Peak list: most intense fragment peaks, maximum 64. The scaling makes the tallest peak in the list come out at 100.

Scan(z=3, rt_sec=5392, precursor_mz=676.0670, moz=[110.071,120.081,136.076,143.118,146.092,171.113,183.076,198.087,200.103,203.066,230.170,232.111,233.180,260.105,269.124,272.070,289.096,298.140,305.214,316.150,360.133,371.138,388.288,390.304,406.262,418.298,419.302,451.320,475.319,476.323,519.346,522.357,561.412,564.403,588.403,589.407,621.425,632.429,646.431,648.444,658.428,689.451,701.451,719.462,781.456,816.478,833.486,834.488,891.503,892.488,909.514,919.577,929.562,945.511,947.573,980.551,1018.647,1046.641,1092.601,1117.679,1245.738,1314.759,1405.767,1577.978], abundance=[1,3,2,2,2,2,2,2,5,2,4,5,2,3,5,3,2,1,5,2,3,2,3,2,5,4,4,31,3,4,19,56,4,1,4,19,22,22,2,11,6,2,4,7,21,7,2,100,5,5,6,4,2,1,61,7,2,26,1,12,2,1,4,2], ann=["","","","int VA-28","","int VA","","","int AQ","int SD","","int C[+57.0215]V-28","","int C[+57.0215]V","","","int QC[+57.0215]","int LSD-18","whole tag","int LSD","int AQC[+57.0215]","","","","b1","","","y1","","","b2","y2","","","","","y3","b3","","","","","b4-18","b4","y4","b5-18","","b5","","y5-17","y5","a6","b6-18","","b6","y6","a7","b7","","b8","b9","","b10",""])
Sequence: [+304.2071]-TLLSDLVAQC[+57.0215]VAK[+304.2071], 99%
Formula: C77[13C]14H158N18[15N]4O26S | Mass error: +0.1 ppm | Intensity explained: 80% | Bonds covered: 12 of 12 | Protein match: Plexin-B1 (Plxnb1, D3ZDX5) | Residues: 1644-1656 | Observed mass: 2025.179 Da | Residues whose order the peaks leave open: none

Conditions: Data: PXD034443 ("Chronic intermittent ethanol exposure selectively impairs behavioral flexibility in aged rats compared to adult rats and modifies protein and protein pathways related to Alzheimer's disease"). The sample comes from Rattus norvegicus. The proteins were cleaved with trypsin. Instrument | Q Exactive HF.